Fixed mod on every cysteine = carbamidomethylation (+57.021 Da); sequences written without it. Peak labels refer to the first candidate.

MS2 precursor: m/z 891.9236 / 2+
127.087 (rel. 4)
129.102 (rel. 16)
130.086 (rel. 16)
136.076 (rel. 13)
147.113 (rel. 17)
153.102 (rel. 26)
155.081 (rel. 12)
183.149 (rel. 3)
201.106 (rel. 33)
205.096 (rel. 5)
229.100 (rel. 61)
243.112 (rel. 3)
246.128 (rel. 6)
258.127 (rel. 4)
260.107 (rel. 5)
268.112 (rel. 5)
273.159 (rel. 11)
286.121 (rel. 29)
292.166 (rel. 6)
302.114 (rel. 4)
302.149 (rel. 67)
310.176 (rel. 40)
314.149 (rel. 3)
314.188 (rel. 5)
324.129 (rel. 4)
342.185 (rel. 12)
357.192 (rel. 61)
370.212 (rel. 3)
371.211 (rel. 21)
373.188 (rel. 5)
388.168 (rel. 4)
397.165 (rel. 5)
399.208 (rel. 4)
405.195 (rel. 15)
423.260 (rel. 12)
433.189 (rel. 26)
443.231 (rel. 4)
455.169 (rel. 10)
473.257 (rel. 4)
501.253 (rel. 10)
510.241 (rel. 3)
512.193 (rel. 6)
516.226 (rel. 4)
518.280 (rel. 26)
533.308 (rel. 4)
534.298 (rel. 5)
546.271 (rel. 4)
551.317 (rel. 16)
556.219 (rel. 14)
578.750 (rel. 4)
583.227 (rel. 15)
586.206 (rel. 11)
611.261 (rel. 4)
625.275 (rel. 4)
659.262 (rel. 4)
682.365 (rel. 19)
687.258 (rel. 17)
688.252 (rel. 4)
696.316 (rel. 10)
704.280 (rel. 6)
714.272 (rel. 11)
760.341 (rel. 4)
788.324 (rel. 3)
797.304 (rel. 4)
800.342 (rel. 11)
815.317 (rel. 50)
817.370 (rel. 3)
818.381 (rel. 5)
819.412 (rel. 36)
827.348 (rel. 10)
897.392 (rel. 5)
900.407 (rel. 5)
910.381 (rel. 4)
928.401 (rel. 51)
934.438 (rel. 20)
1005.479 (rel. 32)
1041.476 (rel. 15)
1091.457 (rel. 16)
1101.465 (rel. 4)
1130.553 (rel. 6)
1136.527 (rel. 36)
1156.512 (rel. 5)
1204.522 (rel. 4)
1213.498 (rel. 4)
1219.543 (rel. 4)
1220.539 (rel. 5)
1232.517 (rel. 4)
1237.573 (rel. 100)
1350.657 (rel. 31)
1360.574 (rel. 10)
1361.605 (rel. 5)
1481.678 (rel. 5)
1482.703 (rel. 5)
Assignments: 127.087 int(GP-CO) | 129.102 y1-H2O | 130.086 y1-NH3 | 136.076 imm(Y) | 147.113 y1 | 155.081 int(GP) | 201.106 int(PM-CO) | 205.096 b2 | 229.100 int(PM) | 260.107 int(MQ) | 286.121 int(GPM) | 292.166 y2-H2O | 302.149 b3 | 310.176 y2 | 324.129 int(ADH) | 342.185 int(PMI) | 373.188 int(MQI) | 397.165 int(HMQ) | 399.208 int(GPMI) | 405.195 a4 | 423.260 y3 | 433.189 b4 | 443.231 int(PMIT) | 455.169 int(MADH) | 512.193 int(DHMQ) | 518.280 a5 | 533.308 y4-H2O | 534.298 y4-NH3 | 546.271 b5 | 551.317 y4 | 682.365 y5 | 760.341 b7-H2O | 818.381 y14++ | 819.412 y6 | 934.438 y7 | 1005.479 y8 | 1101.465 b10 | 1136.527 y9 | 1204.522 a11 | 1219.543 y10-H2O | 1220.539 y10-NH3 | 1232.517 b11 | 1237.573 y10 | 1350.657 y11 | 1360.574 b12 | 1481.678 y12
Best candidate: FGPMITMADHMQIYK (0.99)
Chemical formula: C80H123N19O21S3
Mass error: +1.3 ppm
Intensity explained: 62%
Neutral mass: 1781.833 Da

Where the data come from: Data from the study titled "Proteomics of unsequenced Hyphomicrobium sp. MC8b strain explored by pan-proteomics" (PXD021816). Sample from Hyphomicrobium sp. MC8b. Experimental condition: strain: MC8b; material: cells; medium: mineral minimal medium; time: exponential phase; genome: PRJEB40967. Protease for the digest: trypsin. Spectra from Q Exactive HF.